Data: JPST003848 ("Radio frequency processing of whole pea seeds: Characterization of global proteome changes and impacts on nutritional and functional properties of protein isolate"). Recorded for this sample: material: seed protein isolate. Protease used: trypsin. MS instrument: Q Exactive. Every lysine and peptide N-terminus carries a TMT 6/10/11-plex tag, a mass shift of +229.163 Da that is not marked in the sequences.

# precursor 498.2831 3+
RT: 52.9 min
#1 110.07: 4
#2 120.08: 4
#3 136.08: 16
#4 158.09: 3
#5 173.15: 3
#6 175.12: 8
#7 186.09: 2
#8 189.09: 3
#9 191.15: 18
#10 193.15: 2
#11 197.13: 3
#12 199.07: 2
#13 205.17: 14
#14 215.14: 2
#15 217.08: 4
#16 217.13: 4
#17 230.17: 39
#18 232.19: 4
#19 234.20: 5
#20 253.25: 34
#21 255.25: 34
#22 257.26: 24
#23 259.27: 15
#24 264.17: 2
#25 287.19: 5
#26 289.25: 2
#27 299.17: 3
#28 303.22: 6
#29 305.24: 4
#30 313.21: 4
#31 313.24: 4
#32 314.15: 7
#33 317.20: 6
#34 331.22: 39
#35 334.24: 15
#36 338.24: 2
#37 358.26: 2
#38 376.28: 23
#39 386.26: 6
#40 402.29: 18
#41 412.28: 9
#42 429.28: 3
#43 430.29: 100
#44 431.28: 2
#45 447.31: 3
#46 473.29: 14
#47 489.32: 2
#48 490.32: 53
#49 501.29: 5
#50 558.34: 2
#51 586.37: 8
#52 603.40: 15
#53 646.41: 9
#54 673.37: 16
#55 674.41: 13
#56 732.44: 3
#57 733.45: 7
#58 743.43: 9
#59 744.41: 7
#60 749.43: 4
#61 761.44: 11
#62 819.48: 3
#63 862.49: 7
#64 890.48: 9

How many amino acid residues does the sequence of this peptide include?
Residues: 11.

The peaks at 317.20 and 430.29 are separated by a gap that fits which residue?
Between the peaks lies a gap of 113.09, matching leucine or isoleucine (L/I), for which the residue mass is 113.08.

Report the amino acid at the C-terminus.
It is arginine (R).

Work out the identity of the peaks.
y1	175.12
y5	586.37
y6	749.43
b1	317.20
b2	430.29
b3	558.34
b4	673.37
b5	744.41
y1-NH3	158.09
b2-H2O	412.28
a2	402.29
int(INA)	299.17
imm. Y	136.08
tag ion	230.17

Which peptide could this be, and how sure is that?
SIQDAYINAIR (prob. 0.99)

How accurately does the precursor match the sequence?
Theory gives m/z 498.2822; the error is then +1.8 ppm.

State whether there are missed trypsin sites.
None.

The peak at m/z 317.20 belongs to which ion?
The peak at m/z 317.20 is assigned to b1, which represents the first residue (S), charge 1+.